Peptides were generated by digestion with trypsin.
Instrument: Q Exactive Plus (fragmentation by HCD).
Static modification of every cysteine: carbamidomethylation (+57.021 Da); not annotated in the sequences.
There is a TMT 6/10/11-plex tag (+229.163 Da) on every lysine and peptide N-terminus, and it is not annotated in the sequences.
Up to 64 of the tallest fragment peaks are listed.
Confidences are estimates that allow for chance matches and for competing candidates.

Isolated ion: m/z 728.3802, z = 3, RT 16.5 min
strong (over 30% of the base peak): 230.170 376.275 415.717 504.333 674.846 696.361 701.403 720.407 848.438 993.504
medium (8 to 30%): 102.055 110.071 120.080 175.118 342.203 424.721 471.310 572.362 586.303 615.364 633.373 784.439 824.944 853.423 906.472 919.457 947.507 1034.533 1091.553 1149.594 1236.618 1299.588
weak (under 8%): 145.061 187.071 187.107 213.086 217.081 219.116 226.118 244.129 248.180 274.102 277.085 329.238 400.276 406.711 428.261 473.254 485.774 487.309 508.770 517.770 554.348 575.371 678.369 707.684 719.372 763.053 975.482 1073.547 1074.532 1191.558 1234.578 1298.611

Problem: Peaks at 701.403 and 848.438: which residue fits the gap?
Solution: Difference 147.035, in line with methionine (M) with oxidation (residue mass 147.035).

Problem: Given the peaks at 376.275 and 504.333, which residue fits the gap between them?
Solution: Here the gap is 128.058, a match for glutamine (Q) with its residue mass of 128.059.

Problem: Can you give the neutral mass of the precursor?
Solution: With 1.00728 as the proton mass, (m/z − 1.00728) × 3 = 2182.119 Da.

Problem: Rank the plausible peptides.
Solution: VAATEM[+15.9949]VSGVSGESEQK - 99%

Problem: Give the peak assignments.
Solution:
376.275  y1
701.403  b5
993.504  y7
230.170  tag ion
848.438  b6
504.333  y2
720.407  y4
906.472  y6
471.310  b3
633.373  y3
572.362  b4
947.507  b7
784.439  b6-CH4SO
1091.553  b9
1236.618  y10
1034.533  b8
1149.594  y9
615.364  y3-H2O
102.055  immonium E
554.348  b4-H2O
400.276  b2
226.118  internal-AAT-H2O
329.238  b1
277.085  internal-EM[+15.9949]
1073.547  b9-H2O
274.102  internal-SGE
187.107  internal-VS
244.129  internal-AAT
487.309  y2-NH3
187.071  internal-GE
145.061  internal-SG
217.081  internal-ES

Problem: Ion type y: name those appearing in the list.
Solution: y1, y2, y3, y4, y6, y7, y9 and y10.

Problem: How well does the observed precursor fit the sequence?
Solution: By calculation the m/z is 728.3804, which means an error of -0.2 ppm.

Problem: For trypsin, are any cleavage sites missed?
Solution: Zero missed sites.